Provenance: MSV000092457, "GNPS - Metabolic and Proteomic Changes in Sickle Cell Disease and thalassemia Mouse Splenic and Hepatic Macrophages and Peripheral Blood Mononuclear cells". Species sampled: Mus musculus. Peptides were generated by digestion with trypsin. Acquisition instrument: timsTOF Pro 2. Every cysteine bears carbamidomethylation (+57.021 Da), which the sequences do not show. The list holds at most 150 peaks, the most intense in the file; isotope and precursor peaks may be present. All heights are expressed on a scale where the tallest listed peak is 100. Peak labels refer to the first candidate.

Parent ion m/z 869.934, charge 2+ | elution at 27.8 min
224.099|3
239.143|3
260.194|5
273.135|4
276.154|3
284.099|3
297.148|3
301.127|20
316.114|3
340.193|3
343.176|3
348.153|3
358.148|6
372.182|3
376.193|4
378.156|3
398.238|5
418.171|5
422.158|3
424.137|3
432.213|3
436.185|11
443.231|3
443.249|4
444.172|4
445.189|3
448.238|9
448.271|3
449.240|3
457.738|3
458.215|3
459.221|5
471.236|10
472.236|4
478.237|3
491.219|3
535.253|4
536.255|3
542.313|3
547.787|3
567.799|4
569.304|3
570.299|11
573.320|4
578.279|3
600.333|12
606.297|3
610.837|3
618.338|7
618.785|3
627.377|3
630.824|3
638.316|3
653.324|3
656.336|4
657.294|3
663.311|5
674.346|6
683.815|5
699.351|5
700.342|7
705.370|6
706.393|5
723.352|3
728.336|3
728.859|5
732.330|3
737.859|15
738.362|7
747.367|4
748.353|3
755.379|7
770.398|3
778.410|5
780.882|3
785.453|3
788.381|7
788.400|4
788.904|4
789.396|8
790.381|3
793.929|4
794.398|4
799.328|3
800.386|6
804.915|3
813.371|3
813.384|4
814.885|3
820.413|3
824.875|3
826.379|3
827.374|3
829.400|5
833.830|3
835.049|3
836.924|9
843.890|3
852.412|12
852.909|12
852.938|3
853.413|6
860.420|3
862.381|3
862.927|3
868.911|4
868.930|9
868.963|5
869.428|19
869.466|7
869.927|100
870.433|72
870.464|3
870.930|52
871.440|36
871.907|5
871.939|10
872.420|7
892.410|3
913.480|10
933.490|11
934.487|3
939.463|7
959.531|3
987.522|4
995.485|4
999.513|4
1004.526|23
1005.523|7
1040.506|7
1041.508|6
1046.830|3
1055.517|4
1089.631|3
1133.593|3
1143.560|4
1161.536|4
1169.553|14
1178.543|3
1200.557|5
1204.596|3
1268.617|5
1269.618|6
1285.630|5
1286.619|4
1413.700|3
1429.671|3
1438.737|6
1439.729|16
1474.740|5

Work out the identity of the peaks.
{"276.154": "y2 +EK", "436.185": "y3 +C", "535.253": "y4 +V", "663.311": "y5 +Q", "826.379": "y6 +Y", "939.463": "y7 +L", "1040.506": "y8 +T", "1169.553": "y9 +E", "1268.617": "y10 +V", "1438.737": "y12 +GL", "788.400": "y13²⁺ +H", "301.127": "b2 +YH", "358.148": "b3 +G", "471.236": "b4 +L", "570.299": "b5 +V", "699.351": "b6 +E", "800.386": "b7 +T", "913.480": "b8 +L", "1204.596": "b10 +YQ", "418.171": "y3-H2O", "448.238": "b8-H2O²⁺", "1285.630": "b11-H2O", "723.352": "b12-H2O²⁺", "273.135": "a2", "869.927": "p²⁺", "443.249": "int LVET", "472.236": "b4+i", "536.255": "y4+i", "788.904": "y13²⁺+i", "870.433": "p²⁺+i", "870.930": "p²⁺+2i", "1041.508": "y8+i", "1269.618": "y10+i"}

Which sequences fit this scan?
YHGLVETLYQVCEK
How sure: high

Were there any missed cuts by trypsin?
No, none.

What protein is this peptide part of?
Immunity-related GTPase family M protein 2 (Irgm2, A0A140LIF8), residues 245 to 258; the same sequence is also encoded elsewhere (other genes: 1).

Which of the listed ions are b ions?
b2, b3, b4, b5, b6, b7, b8 and b10.

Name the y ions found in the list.
y2, y3, y4, y5, y6, y7, y8, y9, y10, y12 and y13.